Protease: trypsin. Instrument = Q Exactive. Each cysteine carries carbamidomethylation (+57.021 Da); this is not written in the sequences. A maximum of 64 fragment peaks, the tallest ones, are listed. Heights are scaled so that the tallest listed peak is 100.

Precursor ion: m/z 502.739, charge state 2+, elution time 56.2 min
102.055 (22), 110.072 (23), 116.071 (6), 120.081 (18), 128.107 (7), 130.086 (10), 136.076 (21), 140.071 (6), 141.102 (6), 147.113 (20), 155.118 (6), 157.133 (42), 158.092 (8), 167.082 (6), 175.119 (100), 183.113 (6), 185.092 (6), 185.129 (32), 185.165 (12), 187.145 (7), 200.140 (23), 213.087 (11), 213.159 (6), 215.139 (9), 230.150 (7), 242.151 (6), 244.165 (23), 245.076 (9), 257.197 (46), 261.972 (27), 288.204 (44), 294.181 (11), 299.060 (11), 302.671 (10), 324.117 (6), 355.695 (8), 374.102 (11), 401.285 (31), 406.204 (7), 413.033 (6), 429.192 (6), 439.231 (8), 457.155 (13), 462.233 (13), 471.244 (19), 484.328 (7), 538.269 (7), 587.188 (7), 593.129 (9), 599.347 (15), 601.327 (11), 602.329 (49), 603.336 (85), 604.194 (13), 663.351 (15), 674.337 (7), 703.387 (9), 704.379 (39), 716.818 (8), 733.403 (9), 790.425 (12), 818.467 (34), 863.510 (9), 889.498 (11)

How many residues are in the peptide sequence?
Residue count: 8.

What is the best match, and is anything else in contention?
[-17.0265]-QTEDM[+15.9949]LIR
P(correct): 99%

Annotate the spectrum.
immonium E	102.055
y_1-NH3	158.092
y_1	175.119
a_2	185.092
b_2	213.087
y_2	288.204
b_3-H2O	324.117
y_3	401.285
b_4	457.155
y_4-CH4SO	484.328
b_5	604.194
y_5	663.351

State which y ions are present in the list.
y1, y2, y3 and y5.

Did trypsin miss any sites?
Zero missed sites.